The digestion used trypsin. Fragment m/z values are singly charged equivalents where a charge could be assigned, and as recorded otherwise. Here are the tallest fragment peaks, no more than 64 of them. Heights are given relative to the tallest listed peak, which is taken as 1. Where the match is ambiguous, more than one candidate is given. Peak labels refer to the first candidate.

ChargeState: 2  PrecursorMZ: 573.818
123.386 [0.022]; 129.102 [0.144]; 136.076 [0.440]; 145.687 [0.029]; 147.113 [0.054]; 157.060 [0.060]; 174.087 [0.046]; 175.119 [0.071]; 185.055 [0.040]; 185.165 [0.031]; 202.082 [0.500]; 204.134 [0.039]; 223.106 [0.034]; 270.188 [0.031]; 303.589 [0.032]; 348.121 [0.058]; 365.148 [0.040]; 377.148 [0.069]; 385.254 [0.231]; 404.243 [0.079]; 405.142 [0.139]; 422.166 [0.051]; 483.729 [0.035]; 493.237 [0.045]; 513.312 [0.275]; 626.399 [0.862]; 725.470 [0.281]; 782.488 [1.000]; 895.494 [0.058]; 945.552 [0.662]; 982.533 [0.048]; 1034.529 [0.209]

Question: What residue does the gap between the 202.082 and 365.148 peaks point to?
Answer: The match is tyrosine (Y): gap 163.066, residue mass 163.063.

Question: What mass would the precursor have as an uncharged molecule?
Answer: Multiplying (m/z − 1.00728) by 2 gives a neutral mass of 1145.621 Da.

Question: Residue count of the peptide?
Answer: 10 amino acid residues.

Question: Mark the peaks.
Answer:
175.12	y(1) +R
385.25	y(3) +PI
513.31	y(4) +Q
626.40	y(5) +I
725.47	y(6) +V
782.49	y(7) +G
945.55	y(8) +Y
202.08	b(2) +SN
365.15	b(3) +Y
422.17	b(4) +G
185.06	b(2)-NH3
348.12	b(3)-NH3
405.14	b(4)-NH3
174.09	a(2)
136.08	Imm-Y

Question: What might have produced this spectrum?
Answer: SNYGVIQPIR (near certain)

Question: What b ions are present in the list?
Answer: b2, b3 and b4.

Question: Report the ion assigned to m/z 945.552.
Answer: Peak at m/z 945.552, assigned y(8): the last 8 residues (YGVIQPIR), charge 1+.

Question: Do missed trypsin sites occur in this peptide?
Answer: No missed cleavages.